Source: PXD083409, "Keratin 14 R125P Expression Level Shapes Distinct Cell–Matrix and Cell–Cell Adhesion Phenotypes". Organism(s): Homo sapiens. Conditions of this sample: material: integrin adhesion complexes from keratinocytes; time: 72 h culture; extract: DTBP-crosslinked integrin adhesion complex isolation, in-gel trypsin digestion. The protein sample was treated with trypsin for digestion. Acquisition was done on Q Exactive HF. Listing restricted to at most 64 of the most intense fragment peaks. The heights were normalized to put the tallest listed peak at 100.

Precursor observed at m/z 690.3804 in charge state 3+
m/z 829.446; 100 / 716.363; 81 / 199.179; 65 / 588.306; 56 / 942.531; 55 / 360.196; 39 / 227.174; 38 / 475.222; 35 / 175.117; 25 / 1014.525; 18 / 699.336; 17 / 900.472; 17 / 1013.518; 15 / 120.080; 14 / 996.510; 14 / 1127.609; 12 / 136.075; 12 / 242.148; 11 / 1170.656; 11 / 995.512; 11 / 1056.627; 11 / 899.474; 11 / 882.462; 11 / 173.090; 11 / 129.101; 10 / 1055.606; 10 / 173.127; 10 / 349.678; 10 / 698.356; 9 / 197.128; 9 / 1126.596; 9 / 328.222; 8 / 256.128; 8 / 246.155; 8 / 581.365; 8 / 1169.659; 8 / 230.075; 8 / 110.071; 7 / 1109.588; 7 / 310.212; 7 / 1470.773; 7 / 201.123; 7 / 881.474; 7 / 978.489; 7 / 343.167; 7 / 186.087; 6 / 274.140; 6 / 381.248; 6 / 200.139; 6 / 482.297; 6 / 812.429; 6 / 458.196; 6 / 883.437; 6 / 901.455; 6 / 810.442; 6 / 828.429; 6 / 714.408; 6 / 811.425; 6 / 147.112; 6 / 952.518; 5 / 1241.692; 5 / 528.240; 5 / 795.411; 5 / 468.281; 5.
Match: ILTATVDNANILLQIDNAR isolated at M+1 [0.85]
Mods: none
Theoretical neutral mass: 2067.1324 Da
Intensity explained: 82%
Bonds covered: 12 of 18
Organism: Homo sapiens
Residues the ladder does not order: A4-A9
Assignments: y7 (829.446), y6 (716.363), a2 (199.179), y5 (588.306), y8 (942.531), y3 (360.196), b2 (227.174), y4 (475.222), y1 (175.117), b10 isotope (1014.525), y6-NH3 (699.336), b9 isotope (900.472), b10 (1013.518), b10-H2O isotope (996.510), b11 isotope (1127.609), int. LQ (242.148), y10 isotope (1170.656), b10-H2O (995.512), b9 (899.474), int. TA (173.090), y9 (1055.606), int. TV-CO (173.127), y6-H2O++ (349.678), y6-H2O (698.356), b11 (1126.596), b3 (328.222), int. TAT-H2O (256.128), y2 (246.155), b6-H2O (581.365), y10 (1169.659), int. DN (230.075), b3-H2O (310.212), int. TV (201.123), b9-H2O (881.474), y3-NH3 (343.167), int. NA (186.087), int. TAT (274.140), b4-H2O (381.248), b5-H2O (482.297), y4-NH3 (458.196)